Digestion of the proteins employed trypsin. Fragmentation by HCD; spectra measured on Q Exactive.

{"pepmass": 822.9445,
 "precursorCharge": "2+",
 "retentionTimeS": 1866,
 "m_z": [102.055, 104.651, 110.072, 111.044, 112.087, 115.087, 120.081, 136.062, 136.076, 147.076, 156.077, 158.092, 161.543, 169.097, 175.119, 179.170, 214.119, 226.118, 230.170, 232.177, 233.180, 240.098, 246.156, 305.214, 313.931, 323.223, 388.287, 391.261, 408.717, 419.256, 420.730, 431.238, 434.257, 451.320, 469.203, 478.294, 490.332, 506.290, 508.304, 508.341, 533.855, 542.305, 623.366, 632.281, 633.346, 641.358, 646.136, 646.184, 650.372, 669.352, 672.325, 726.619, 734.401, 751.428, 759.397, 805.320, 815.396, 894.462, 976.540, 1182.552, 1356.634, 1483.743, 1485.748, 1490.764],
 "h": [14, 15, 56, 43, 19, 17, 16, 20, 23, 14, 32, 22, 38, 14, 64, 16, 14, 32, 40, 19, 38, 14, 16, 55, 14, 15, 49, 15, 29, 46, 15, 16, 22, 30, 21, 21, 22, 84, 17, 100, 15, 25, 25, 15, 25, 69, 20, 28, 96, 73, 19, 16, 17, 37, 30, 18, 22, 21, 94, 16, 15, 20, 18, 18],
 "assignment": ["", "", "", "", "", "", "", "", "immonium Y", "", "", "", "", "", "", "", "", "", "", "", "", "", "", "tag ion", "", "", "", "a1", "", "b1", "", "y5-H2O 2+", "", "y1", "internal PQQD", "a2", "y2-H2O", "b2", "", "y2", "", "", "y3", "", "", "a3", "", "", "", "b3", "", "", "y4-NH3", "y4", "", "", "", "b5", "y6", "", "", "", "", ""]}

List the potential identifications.
(tmtpro)-NSYPQQDGK(tmtpro) 99%

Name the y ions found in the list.
y1, y2, y3, y4 and y6.

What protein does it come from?
Prolyl endopeptidase (PREP, P48147), residues 188 to 196.

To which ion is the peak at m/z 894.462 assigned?
The peak at m/z 894.462 comes from b5, that is, the first 5 residues (NSYPQ), charge 1+.